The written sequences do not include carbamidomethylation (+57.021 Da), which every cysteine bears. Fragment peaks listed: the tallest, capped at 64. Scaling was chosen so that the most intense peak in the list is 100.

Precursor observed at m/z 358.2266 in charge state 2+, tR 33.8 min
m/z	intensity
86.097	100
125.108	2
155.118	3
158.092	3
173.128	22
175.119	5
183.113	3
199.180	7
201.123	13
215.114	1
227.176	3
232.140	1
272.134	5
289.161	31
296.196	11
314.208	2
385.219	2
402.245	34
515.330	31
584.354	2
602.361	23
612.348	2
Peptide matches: {"LSLLGGR": 0.50, "LSIIGGR": 0.50}
Peak labels under the best match: 175.119 y1, 232.140 y2, 289.161 y3, 402.245 y4, 515.330 y5, 602.361 y6, 201.123 b2, 314.208 b3, 158.092 y1-NH3, 215.114 y2-NH3, 272.134 y3-NH3, 385.219 y4-NH3, 584.354 y6-H2O, 183.113 b2-H2O, 296.196 b3-H2O, 173.128 a2, 199.180 int(LL-CO), 227.176 int(LL), 86.097 imm. L/I

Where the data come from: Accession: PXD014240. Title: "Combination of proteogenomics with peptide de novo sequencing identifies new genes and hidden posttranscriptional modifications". The sample was sourced from Sordaria macrospora. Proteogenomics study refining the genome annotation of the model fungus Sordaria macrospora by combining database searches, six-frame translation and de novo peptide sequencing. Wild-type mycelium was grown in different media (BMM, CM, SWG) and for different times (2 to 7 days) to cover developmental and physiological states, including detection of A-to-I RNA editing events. Sample conditions: strain: R19027 (wild type); genotype: wild type; genome: PRJNA391581; material: mycelium; time: 7 days; medium: BMM liquid medium; method: trypsin digestion, pH 8. The peptides result from digestion with trypsin.